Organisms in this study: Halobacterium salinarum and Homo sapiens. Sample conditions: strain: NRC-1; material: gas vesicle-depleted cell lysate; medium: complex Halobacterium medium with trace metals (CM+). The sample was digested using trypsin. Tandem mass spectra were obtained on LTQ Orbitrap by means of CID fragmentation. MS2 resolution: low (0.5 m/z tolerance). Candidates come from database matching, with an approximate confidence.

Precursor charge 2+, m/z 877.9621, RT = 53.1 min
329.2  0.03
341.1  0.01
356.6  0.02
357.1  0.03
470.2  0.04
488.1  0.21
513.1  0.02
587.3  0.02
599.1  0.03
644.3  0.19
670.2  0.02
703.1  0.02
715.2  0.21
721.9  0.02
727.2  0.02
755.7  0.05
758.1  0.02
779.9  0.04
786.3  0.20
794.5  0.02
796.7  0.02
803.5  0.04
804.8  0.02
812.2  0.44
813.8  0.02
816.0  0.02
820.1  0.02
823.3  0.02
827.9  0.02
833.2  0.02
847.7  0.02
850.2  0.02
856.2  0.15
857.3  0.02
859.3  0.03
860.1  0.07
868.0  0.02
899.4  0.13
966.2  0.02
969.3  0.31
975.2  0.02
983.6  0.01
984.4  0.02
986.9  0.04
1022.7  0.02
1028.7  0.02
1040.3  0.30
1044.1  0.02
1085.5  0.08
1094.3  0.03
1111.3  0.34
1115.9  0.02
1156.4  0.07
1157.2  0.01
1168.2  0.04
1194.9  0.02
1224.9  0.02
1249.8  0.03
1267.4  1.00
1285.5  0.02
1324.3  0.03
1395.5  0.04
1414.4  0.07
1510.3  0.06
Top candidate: QLVEEAGELAAGVGADLL
Conf.: 0.98
Modified residues: none
Formula: C76H127N19O28
Theoretical neutral mass: 1753.9098 Da
Precursor mass error: -0.1 ppm
Share of listed intensity explained: 72%
Bonds covered: 13 of 17
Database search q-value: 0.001
Protein: UspA domain-containing protein (VNG_0743H, Q9HRD8)
Protein's organism: Halobacterium salinarum
Observed mass: 1753.910 Da
Peptide ends: one end was not made by the enzyme
What each peak is:
  488.1 y5
  599.1 b5
  644.3 y7
  670.2 b6
  715.2 y8
  786.3 y9
  856.2 b8
  857.3 b8 isotope
  899.4 y10
  969.3 b9
  1040.3 b10
  1085.5 y12
  1094.3 b11-NH3
  1111.3 b11
  1156.4 y13
  1157.2 y13 isotope
  1168.2 b12
  1267.4 b13
  1285.5 y14
  1324.3 b14
  1395.5 b15
  1414.4 y15
  1510.3 b16